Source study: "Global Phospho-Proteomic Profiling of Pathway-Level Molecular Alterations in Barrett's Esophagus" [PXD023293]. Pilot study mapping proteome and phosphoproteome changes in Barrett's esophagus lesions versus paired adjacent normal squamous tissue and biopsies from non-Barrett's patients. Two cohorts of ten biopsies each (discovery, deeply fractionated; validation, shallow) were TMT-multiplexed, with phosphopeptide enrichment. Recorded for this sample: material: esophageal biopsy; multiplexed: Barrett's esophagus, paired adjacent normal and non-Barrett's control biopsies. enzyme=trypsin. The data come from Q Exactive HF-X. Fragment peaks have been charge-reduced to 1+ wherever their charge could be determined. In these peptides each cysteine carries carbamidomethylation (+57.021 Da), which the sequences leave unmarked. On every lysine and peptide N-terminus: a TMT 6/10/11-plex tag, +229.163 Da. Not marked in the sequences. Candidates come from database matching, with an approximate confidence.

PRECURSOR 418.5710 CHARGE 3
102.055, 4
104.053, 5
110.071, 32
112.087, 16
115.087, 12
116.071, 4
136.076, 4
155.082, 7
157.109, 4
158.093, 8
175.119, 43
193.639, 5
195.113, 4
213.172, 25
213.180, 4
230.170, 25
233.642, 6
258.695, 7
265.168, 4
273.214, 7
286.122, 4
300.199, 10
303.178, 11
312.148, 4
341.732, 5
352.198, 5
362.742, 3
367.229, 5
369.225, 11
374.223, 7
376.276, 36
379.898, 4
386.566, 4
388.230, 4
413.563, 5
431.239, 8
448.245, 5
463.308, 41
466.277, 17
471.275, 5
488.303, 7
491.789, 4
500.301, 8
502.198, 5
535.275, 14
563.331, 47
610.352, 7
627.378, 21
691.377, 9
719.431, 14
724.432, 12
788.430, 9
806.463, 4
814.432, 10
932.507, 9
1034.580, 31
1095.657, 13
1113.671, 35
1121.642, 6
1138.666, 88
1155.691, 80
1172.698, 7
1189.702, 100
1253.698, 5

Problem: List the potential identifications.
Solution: AM[Oxidation]SRPPPPR 99%

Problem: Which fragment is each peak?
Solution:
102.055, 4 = ?
104.053, 5 = imm(M)
110.071, 32 = ?
112.087, 16 = imm(R-NH3)
115.087, 12 = ?
116.071, 4 = ?
136.076, 4 = ?
155.082, 7 = ?
157.109, 4 = y1-H2O
158.093, 8 = y1-NH3
175.119, 43 = y1
193.639, 5 = ?
195.113, 4 = ?
213.172, 25 = ?
213.180, 4 = ?
230.170, 25 = tag ion
233.642, 6 = y4 2+
258.695, 7 = ?
265.168, 4 = ?
273.214, 7 = a1
286.122, 4 = ?
300.199, 10 = ?
303.178, 11 = ?
312.148, 4 = ?
341.732, 5 = ?
352.198, 5 = y3-NH3
362.742, 3 = ?
367.229, 5 = ?
369.225, 11 = y3
374.223, 7 = ?
376.276, 36 = ?
379.898, 4 = ?
386.566, 4 = ?
388.230, 4 = ?
413.563, 5 = ?
431.239, 8 = ?
448.245, 5 = b2
463.308, 41 = ?
466.277, 17 = y4
471.275, 5 = b3-CH4SO
488.303, 7 = ?
491.789, 4 = ?
500.301, 8 = ?
502.198, 5 = ?
535.275, 14 = b3
563.331, 47 = y5
610.352, 7 = ?
627.378, 21 = b4-CH4SO
691.377, 9 = b4
719.431, 14 = y6
724.432, 12 = b5-CH4SO
788.430, 9 = b5
806.463, 4 = y7
814.432, 10 = ?
932.507, 9 = ?
1034.580, 31 = ?
1095.657, 13 = ?
1113.671, 35 = ?
1121.642, 6 = ?
1138.666, 88 = ?
1155.691, 80 = ?
1172.698, 7 = ?
1189.702, 100 = ?
1253.698, 5 = prec

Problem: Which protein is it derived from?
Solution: Aflatoxin B1 aldehyde reductase member 2 (AKR7A2, O43488), residues 29 to 37.

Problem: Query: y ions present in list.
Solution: y1, y3, y4, y5, y6 and y7.

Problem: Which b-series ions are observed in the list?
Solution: b2, b3, b4 and b5.